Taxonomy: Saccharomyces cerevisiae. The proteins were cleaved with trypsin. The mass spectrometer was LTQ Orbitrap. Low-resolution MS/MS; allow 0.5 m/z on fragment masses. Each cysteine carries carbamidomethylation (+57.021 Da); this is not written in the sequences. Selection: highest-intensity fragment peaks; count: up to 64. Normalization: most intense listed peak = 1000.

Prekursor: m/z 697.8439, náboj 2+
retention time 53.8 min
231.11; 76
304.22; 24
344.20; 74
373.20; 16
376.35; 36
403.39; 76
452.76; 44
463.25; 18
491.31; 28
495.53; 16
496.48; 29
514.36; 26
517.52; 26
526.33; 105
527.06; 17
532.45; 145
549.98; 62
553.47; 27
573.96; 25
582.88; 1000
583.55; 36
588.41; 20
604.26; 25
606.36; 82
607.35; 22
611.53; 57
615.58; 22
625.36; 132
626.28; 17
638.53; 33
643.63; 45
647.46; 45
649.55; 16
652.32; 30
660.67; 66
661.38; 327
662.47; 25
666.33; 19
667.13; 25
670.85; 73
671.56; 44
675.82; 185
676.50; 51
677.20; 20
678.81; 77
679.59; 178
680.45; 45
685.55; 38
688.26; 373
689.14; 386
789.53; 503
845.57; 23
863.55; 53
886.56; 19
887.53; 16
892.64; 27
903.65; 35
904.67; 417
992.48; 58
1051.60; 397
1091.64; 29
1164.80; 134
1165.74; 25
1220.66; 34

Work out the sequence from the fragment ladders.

At charge 2+, a precursor m/z of 697.8439 gives a neutral mass of 1393.673 Da.

y ions read from the C-terminal end; the starting point is water plus a proton (19.018):
y2 304.22: +285.20 = maybe E + R, or V + W; order not shown
y3 403.39: +99.17 = V
y4 532.45: +129.06 = E
y5 661.38: +128.93 = E
y6 789.53: +128.15 = K/Q
y7 904.67: +115.14 = D
y8 1051.60: +146.93 = F
y9 1164.80: +113.20 = L/I
Spacing between the final y ion and MH+: 229.88 = maybe D + D, or E + T, or M + V; order not shown

b ladder, starting at 1.007 for a proton, read from the N-terminus:
b2 231.11: +230.10 = maybe D + D, or E + T, or M + V; order not shown
b3 344.20: +113.09 = L/I
b4 491.31: +147.11 = F
b5 606.36: +115.05 = D
b7 863.55: +257.19 = maybe A + W, or C(+57.02) + P, or E + K/Q, or R + T; order not shown
b8 992.48: +128.93 = E
b9 1091.64: +99.16 = V
b10 1220.66: +129.02 = E
What is left from the last b ion to MH+ less water: 156.01 = R

So far the sequence reads <230.10>LFD(K/Q)EEVER, with masses in place of the unread parts. L = Leu or Ile.

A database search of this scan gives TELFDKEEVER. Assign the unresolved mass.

- TE: calculated 230.090, observed 230.10
Its calculated mass is 1393.673 Da, and the precursor gives 1393.673.

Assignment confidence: firm
Fragment annotation: 304.22 is y2; 403.39 is y3; 532.45 is y4; 661.38 is y5; 789.53 is y6; 904.67 is y7; 1051.60 is y8; 526.33 is y8^2; 1164.80 is y9; 582.88 is y9^2; 647.46 is y10^2; 231.11 is b2; 344.20 is b3; 491.31 is b4; 606.36 is b5; 863.55 is b7; 992.48 is b8; 1091.64 is b9; 1220.66 is b10; 514.36 is y4-18; 886.56 is y7-18; 588.41 is b5-18; 845.57 is b7-18; 689.14 is p-18^2; 607.35 is b5 13C; 662.47 is y5 13C; 1165.74 is y9 13C